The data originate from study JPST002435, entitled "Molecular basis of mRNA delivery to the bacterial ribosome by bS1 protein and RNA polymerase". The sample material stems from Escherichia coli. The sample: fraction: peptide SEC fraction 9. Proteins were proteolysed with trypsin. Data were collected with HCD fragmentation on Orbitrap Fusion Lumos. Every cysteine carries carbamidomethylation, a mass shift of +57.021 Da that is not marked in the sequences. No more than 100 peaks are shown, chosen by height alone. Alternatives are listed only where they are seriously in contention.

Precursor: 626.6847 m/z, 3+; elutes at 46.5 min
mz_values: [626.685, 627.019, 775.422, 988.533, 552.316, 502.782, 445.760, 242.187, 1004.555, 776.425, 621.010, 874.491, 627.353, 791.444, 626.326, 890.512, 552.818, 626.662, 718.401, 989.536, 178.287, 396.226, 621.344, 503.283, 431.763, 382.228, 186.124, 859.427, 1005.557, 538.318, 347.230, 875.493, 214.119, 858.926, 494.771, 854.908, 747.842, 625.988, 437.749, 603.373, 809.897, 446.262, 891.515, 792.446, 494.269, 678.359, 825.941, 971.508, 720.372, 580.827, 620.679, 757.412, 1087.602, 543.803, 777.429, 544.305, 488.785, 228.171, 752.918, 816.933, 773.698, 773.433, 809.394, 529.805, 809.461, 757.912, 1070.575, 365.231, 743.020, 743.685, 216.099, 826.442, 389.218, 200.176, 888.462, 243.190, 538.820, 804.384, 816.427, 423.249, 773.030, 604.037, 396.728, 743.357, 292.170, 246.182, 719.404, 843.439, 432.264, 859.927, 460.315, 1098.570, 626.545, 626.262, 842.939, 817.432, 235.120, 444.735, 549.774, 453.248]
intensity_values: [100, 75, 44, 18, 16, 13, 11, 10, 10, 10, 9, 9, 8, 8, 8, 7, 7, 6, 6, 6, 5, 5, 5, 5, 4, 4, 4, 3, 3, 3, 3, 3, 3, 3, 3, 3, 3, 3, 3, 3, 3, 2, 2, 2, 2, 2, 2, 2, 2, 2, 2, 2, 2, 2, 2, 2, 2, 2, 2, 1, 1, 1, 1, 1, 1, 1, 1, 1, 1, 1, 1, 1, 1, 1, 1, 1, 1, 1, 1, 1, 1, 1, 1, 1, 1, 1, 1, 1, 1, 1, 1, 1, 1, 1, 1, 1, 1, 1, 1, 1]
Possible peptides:
1. VKHPSEIVNVGDE(me)ITVK (0.90)
Mods: methylation on E13 | Cleavages seen: 12 of 16 | Protein match: Small ribosomal subunit protein bS1 (rpsA, P0AG69) | Location: 228-244 | Protein's organism: Escherichia coli
Identified fragments: 186.124 internal VN-CO; 200.176 a2; 214.119 internal VN; 228.171 b2; 235.120 internal HP; 246.182 y2; 347.230 y3; 365.231 b3; 396.226 b7++; 396.728 b7++ 13C; 437.749 y8++; 445.760 b8++; 446.262 b8++ 13C; 460.315 y4; 494.269 b9-NH3++; 494.771 y9++; 502.782 b9++; 503.283 b9++ 13C; 543.803 b10-NH3++; 544.305 b10-NH3++ 13C; 552.316 b10++; 552.818 b10++ 13C; 580.827 b11++; 603.373 y5; 620.679 precursor-H2O+++; 621.010 precursor-NH3+++; 621.344 precursor-NH3+++ 13C; 626.685 precursor+++; 627.019 precursor+++ 13C; 627.353 precursor+++ 13C2; 678.359 b6; 718.401 y6; 719.404 y6 13C; 757.412 y14++; 757.912 y14++ 13C; 773.433 b7-H2O; 775.422 y7; 776.425 y7 13C; 777.429 y7 13C2; 791.444 b7; 792.446 b7 13C; 816.933 b15++; 817.432 b15++ 13C; 825.941 y15++; 826.442 y15++ 13C; 874.491 y8; 875.493 y8 13C; 890.512 b8; 891.515 b8 13C; 971.508 y9-NH3; 988.533 y9; 989.536 y9 13C; 1004.555 b9; 1005.557 b9 13C; 1070.575 y10-NH3; 1087.602 y10